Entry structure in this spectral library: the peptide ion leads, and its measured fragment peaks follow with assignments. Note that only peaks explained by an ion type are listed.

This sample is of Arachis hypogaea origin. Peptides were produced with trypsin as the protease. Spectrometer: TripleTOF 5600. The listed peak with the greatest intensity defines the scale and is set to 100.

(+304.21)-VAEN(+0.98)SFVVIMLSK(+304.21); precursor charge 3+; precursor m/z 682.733
305.21 32 whole tag
404.28 100 b1+
451.32 71 y1+
538.35 73 y2+
651.43 36 y3+
806.41 24 b5+
935.48 25 b6-H2O+
953.48 41 b6+
1052.55 21 b7+
1151.64 70 b8+
Certainty: 0.95

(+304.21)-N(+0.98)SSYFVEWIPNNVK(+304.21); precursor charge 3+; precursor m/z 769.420
136.07 36 imm. Y
159.09 100 imm. W
305.21 40 whole tag
420.24 59 b1+
451.31 44 y1+
507.27 15 b2+
757.37 16 b4+
875.53 86 y5+
876.44 15 a5+
904.45 52 b5+
1132.55 51 b7+
Certainty: 0.99